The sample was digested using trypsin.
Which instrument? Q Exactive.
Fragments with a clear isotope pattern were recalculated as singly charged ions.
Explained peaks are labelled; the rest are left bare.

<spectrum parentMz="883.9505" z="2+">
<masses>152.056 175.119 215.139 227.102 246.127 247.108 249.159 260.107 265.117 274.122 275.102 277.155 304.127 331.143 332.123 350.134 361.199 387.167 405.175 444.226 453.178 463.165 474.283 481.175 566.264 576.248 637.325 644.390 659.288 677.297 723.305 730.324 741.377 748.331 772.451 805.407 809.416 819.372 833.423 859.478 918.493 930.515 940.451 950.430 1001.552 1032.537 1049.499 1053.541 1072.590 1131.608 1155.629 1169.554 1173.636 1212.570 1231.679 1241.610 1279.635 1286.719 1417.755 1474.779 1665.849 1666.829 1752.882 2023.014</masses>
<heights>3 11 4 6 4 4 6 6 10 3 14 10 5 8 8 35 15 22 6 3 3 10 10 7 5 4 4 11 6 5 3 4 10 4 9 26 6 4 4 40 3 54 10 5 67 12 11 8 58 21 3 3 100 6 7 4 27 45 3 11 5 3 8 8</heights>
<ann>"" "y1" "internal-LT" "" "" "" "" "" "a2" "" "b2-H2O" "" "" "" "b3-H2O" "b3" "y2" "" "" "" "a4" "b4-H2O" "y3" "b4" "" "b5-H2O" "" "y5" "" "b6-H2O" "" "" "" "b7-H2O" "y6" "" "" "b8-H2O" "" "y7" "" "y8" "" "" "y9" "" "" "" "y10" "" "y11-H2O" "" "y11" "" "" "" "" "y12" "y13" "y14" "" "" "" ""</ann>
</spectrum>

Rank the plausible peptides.
EYGMLTAAASQGLIWR
Confidence in the match: 99%

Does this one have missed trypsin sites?
None were missed.